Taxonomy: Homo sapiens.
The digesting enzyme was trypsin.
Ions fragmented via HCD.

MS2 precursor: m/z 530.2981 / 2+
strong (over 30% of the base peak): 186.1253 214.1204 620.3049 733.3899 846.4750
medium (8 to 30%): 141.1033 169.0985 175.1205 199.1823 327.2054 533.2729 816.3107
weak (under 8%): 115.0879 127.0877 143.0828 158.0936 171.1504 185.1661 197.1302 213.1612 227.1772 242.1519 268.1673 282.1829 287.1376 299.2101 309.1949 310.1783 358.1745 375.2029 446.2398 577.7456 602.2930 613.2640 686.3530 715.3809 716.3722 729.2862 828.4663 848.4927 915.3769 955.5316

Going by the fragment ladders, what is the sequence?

Neutral precursor mass: 1058.582 Da, from m/z 530.2981 at charge 2+.

y-ion ladder, read starting at the C-terminus, from H2O plus a proton (19.018):
y1 175.1205: +156.1027 = R
y3 375.2029: +200.0824 = perhaps A + E (order unknown)
y4 446.2398: +71.0369 = A
y5 533.2729: +87.0331 = S
y6 620.3049: +87.0320 = S
y7 733.3899: +113.0850 = L/I
y8 846.4750: +113.0851 = L/I
What is left from the last y ion to MH+: 213.11 = perhaps G + R, or N + V (order unknown)

Starting from a proton (1.007), the b series reads from the N-terminus:
b2 214.1204: +213.1131 = perhaps G + R, or N + V (order unknown)
b3 327.2054: +113.0850 = L/I

Putting the steps together: <213.1131>LLSSA<200.0824>R. This is not a full sequence. Read L as L or I.

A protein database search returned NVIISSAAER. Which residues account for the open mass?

NV weighs 213.111, for the gap of 213.1131.
AE weighs 200.080, for the gap of 200.0824.
Whole peptide: calculated 1058.572 Da, measured 1058.582.

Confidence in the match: secure
Peak identities:
ion	m/z
internal-AA-28	115.0879
internal-AA	143.0828
y1-17	158.0936
y1	175.1205
internal-VI-28	185.1661
a2	186.1253
internal-II-28	199.1823
internal-VI	213.1612
b2	214.1204
internal-II	227.1772
y2-17	287.1376
a3	299.2101
b3-18	309.1949
b3-17	310.1783
b3	327.2054
y3-17	358.1745
y3	375.2029
y4	446.2398
y5	533.2729
y6-18	602.2930
y6	620.3049
y7-18	715.3809
y7	733.3899
y8-18	828.4663
y8	846.4750